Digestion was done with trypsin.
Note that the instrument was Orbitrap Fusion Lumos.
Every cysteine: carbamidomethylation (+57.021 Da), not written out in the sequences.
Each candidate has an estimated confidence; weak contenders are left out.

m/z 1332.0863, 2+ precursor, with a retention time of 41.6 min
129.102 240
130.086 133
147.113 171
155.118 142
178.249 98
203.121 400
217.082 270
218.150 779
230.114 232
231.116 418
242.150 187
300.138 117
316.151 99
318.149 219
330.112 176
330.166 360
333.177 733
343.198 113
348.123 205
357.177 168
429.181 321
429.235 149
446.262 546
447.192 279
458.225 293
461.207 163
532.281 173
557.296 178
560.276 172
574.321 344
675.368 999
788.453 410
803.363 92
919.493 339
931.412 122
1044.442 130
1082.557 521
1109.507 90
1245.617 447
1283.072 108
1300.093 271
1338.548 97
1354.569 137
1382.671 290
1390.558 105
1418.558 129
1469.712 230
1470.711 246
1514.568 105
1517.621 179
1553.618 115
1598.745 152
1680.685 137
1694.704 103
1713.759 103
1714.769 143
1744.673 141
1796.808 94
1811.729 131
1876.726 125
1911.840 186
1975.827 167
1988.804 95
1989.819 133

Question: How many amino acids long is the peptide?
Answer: The peptide is 22 residues long.

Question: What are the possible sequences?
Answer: VMSELQDM(ox)DESHYYMITQLDAK (0.99)

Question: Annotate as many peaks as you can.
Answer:
147.113: y1
218.150: y2
333.177: y3
446.262: y4
574.321: y5
675.368: y6
788.453: y7
919.493: y8
1082.557: y9
1245.617: y10
1382.671: y11
1469.712: y12
1598.745: y13
1975.827: y16
231.116: b2
318.149: b3
447.192: b4
560.276: b5
803.363: b7
1418.558: b12
1744.673: b14
1988.804: b16
129.102: y1-H2O
130.086: y1-NH3
316.151: y3-NH3
429.235: y4-NH3
557.296: y5-NH3
1796.808: y15-CH4SO
1911.840: y16-CH4SO
300.138: b3-H2O
429.181: b4-H2O
1517.621: b13-CH4SO
1680.685: b14-CH4SO
1811.729: b15-CH4SO
203.121: a2
532.281: a5
1390.558: a12
1300.093: precursor-CH4SO 2+
217.082: internal SE
230.114: internal TQ
242.150: internal LQ
330.112: internal MSE-H2O
330.166: internal SEL
343.198: internal ITQ
348.123: internal MSE
357.177: internal LQD
458.225: internal SELQ
461.207: internal MSEL
1470.711: y12 isotope
1989.819: b16 isotope